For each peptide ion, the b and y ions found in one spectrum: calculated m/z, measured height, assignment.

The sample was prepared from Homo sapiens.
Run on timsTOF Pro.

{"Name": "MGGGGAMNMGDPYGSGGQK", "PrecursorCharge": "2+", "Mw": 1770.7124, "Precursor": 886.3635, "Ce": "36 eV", "msms": [[332.193,21,"y3"],[360.134,36,"b5"],[389.214,30,"y4"],[431.171,62,"b6"],[476.246,37,"y5"],[533.268,37,"y6"],[562.211,12,"b7"],[676.254,21,"b8"],[696.331,20,"y7"],[793.384,66,"y8"],[807.295,74,"b9"],[864.316,23,"b10"],[908.411,63,"y9"],[965.432,42,"y10"],[979.343,25,"b11"],[1096.473,4,"y11"],[1210.516,100,"y12"],[1239.459,17,"b13"],[1341.556,14,"y13"],[1526.636,8,"y16"]]}

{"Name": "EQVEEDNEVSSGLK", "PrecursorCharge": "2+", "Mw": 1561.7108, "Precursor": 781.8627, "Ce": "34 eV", "msms": [[258.108,100,"b2"],[260.197,41,"y2"],[317.218,41,"y3"],[357.177,43,"b3"],[404.250,4,"y4"],[486.219,33,"b4"],[491.282,89,"y5"],[615.262,28,"b5"],[719.393,40,"y7"],[730.289,24,"b6"],[833.436,34,"y8"],[948.463,31,"y9"],[1072.443,17,"b9"],[1077.506,33,"y10"],[1206.548,17,"y11"],[1305.617,8,"y12"],[1416.613,23,"b13"]]}

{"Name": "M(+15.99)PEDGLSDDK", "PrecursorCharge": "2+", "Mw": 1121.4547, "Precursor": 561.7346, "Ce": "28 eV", "msms": [[245.095,61,"b2"],[262.140,41,"y2"],[374.138,58,"b3"],[377.167,34,"y3"],[464.199,100,"y4"],[489.165,36,"b4"],[577.283,36,"y5"],[634.304,59,"y6"],[659.271,42,"b6"],[749.331,51,"y7"],[861.329,41,"b8"],[878.374,24,"y8"],[975.427,64,"y9"],[976.356,44,"b9"]]}

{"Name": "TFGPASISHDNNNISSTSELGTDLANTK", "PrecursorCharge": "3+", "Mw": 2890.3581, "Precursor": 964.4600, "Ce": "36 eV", "msms": [[474.235,34,"b5"],[661.352,50,"y6"],[734.844,100,"b14 2+"],[762.399,17,"y7"],[778.360,93,"b15 2+"],[819.421,49,"y8"],[898.442,25,"b9"],[915.916,45,"b18 2+"],[932.505,19,"y9"],[1013.469,45,"b10"],[1036.980,45,"b20 2+"],[1423.691,82,"y14"]]}

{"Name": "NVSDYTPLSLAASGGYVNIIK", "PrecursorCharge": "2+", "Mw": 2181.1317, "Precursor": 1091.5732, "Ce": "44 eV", "msms": [[260.197,73,"y2"],[416.178,55,"b4"],[487.324,47,"y4"],[579.241,54,"b5"],[586.392,61,"y5"],[680.289,50,"b6"],[749.456,50,"y6"],[863.499,63,"y8"],[890.425,46,"b8"],[950.531,68,"y9"],[977.457,54,"b9"],[1021.568,53,"y10"],[1090.542,48,"b10"],[1161.579,24,"b11"],[1205.689,100,"y12"]]}

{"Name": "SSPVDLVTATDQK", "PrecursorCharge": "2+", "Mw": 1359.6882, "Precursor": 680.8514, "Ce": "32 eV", "msms": [[275.171,53,"y2"],[371.193,30,"b4"],[390.198,12,"y3"],[486.219,36,"b5"],[491.246,52,"y4"],[562.283,28,"y5"],[599.304,100,"b6"],[663.331,68,"y6"],[698.372,17,"b7"],[762.399,96,"y7"],[875.483,65,"y8"],[990.510,75,"y9"],[1086.531,14,"b11"],[1089.579,40,"y10"],[1186.631,21,"y11"]]}

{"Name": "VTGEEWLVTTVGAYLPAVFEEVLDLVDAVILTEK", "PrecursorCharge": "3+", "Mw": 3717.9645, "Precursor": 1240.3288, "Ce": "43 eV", "msms": [[258.145,97,"b3"],[276.155,70,"y2"],[377.203,100,"y3"],[387.242,44,"y7 2+"],[490.287,97,"y4"],[516.230,60,"b5"],[603.371,73,"y5"],[702.309,9,"b6"],[702.440,75,"y6"],[773.477,42,"y7"],[778.943,66,"y14 2+"],[815.393,53,"b7"],[888.504,61,"y8"],[914.462,68,"b8"],[916.998,79,"y16 2+"],[987.572,44,"y9"],[1015.509,79,"b9"],[1050.577,70,"y19 2+"],[1100.656,7,"y10"],[1107.119,89,"y20 2+"],[1188.651,67,"y21 2+"],[1215.626,32,"b11"],[1215.683,53,"y11"],[1252.680,84,"y23 2+"],[1272.647,21,"b12"],[1343.684,18,"b13"],[1506.747,20,"b14"],[1619.832,43,"b15"]]}

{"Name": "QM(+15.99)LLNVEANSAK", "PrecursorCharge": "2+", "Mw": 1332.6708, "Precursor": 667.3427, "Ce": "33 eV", "msms": [[305.182,98,"y3"],[389.185,46,"b3"],[419.225,47,"y4"],[490.262,100,"y5"],[619.305,44,"y6"],[718.373,82,"y7"],[832.416,69,"y8"],[945.500,29,"y9"],[1058.584,56,"y10"],[1187.573,70,"b11"]]}

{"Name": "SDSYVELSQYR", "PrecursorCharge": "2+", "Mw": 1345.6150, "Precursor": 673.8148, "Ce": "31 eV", "msms": [[290.098,82,"b3"],[338.182,25,"y2"],[453.162,52,"b4"],[466.241,28,"y3"],[552.230,50,"b5"],[553.273,66,"y4"],[666.357,94,"y5"],[681.273,26,"b6"],[794.357,18,"b7"],[795.400,100,"y6"],[881.389,21,"b8"],[894.468,46,"y7"],[1009.447,28,"b9"],[1057.531,26,"y8"],[1144.563,7,"y9"],[1172.511,12,"b10"]]}

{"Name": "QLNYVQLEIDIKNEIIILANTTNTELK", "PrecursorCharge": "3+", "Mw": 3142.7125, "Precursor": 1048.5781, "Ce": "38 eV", "msms": [[604.330,34,"y5"],[806.425,48,"y7"],[920.468,36,"y8"],[964.030,71,"b16 2+"],[991.505,71,"y9"],[1020.572,77,"b17 2+"],[1077.115,100,"b18 2+"],[1104.589,52,"y10"],[1330.758,46,"y12"]]}

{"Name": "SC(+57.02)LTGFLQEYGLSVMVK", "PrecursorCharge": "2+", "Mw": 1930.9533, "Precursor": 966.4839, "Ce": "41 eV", "msms": [[248.070,78,"b2"],[361.154,84,"b3"],[377.222,100,"y3"],[462.202,66,"b4"],[476.290,66,"y4"],[519.223,53,"b5"],[563.322,78,"y5"],[666.292,45,"b6"],[676.406,6,"y6"],[733.428,66,"y7"],[779.376,63,"b7"],[896.491,38,"y8"],[907.434,58,"b8"],[1025.534,55,"y9"],[1036.477,34,"b9"],[1153.592,58,"y10"],[1199.540,46,"b10"],[1266.676,30,"y11"],[1413.745,26,"y12"],[1470.766,42,"y13"]]}

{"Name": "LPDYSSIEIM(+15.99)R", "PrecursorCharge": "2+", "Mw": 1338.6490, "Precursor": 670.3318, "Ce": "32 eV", "msms": [[326.171,100,"b3"],[435.238,80,"y3"],[489.234,58,"b4"],[564.281,71,"y4"],[576.266,86,"b5"],[663.298,35,"b6"],[677.365,30,"y5"],[764.397,36,"y6"],[776.383,53,"b7"],[851.429,36,"y7"],[905.425,65,"b8"],[1014.492,36,"y8"],[1018.509,44,"b9"],[1129.519,69,"y9"],[1165.545,33,"b10"],[1226.572,48,"y10"]]}

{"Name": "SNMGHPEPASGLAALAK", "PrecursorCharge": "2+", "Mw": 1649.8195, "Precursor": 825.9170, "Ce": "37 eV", "msms": [[473.308,34,"y5"],[527.203,100,"b5"],[643.414,32,"y7"],[730.446,55,"y8"],[753.298,32,"b7"],[898.536,51,"y10"],[1065.442,50,"b11"],[1124.631,25,"y12"]]}